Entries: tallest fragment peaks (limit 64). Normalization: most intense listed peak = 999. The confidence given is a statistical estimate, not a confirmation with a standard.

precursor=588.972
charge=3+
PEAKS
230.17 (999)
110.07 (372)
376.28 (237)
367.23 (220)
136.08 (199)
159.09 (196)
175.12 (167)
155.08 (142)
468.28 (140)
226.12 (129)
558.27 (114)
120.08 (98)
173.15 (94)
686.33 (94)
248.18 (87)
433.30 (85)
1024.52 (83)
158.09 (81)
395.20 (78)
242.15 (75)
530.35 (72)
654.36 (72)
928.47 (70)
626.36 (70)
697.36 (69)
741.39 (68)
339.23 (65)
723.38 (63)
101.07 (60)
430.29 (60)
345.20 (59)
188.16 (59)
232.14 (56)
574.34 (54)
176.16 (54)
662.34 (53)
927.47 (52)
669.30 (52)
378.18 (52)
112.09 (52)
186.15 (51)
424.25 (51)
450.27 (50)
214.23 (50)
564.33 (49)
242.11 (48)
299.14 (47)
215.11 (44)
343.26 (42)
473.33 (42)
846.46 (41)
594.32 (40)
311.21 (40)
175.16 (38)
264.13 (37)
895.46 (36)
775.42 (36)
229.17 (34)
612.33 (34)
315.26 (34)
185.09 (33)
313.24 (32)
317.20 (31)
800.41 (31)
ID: [TMT6plex]-HTWSPGALQYYGR [near certain]
Mods: a TMT 6/10/11-plex tag on the N-terminus
Intensity explained: 67%
Cleavages seen: 11 of 12
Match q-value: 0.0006
Source protein: Synaptojanin-2 (SYNJ2, O15056)
Residues: 835-847
Observed mass: 1763.894 Da
Residues whose order the peaks leave open: A7-L8
Labelled peaks:
mz,ion
175.12,y1
232.14,y2
395.20,y3
558.27,y4
686.33,y5
927.47,y8
1024.52,y9
367.23,b1
468.28,b2
654.36,b3
741.39,b4
895.46,b6
158.09,y1-17
215.11,y2-17
378.18,y3-17
669.30,y5-17
450.27,b2-18
723.38,b4-18
339.23,a1
626.36,a3
155.08,internal PG
185.09,internal SP
226.12,internal PGA
242.11,internal SPG
242.15,internal LQ
101.07,imm(Q)
110.07,imm(H)
112.09,imm(R-17)
136.08,imm(Y)
159.09,imm(W)
230.17,whole tag

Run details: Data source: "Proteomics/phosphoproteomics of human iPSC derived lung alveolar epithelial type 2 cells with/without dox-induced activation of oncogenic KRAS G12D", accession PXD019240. Taxon: Homo sapiens. Sample conditions: strain: iPSC line with NKX2-1 GFP and SFTPC tdTomato reporters; material: iPSC-derived alveolar epithelial type 2 cells; genotype: doxycycline-inducible KRAS G12D in AAVS1; extract: whole proteome; tmt mix: doxycycline vs vehicle. enzyme=trypsin. Spectrometer: Q Exactive HF-X. Note that fragments of known charge are reported as if singly charged.